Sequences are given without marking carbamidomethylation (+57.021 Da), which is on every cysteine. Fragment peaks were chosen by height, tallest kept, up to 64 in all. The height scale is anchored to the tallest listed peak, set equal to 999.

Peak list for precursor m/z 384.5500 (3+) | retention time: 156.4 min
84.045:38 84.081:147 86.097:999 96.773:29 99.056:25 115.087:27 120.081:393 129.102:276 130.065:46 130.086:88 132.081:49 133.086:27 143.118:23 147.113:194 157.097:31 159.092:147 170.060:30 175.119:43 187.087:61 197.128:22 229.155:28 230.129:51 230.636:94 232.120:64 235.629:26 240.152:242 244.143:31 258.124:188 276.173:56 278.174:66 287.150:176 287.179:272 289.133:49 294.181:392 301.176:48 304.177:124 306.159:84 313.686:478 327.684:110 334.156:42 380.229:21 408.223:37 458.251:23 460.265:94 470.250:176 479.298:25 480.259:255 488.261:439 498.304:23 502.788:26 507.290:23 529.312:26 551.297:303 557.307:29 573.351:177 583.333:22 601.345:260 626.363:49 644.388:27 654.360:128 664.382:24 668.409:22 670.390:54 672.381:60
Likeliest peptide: FRPSLAWFK
Confidence: high
PTMs: none | Monoisotopic mass: 1150.6287 Da | Explained intensity: 70% | Bond coverage: 7 of 8 | Neutral mass: 1150.628 Da
Fragment matches:
84.08,imm(K-NH3)
86.10,imm(L/I)
120.08,imm(F)
129.10,y1-H2O
130.09,y1-NH3
147.11,y1
159.09,imm(W)
230.13,int. AW-CO
232.12,y3-NH3++
235.63,b4-H2O++
258.12,int. AW
276.17,y2-H2O
287.15,b2-NH3
294.18,y2
301.18,b5++
304.18,b2
306.16,int. WF-CO
334.16,int. WF
460.27,a4
470.25,b4-H2O
480.26,y3
488.26,b4
502.79,y8++
551.30,y4
573.35,a5
583.33,b5-H2O
601.35,b5
644.39,a6
664.38,y5
672.38,b6

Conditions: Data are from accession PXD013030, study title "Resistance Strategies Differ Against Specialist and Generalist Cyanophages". Experimental condition: organism: Synechococcus; treatment: cyanophage infection. The digestion used trypsin. The measurements used Q Exactive as the mass spectrometer and HCD for fragmentation.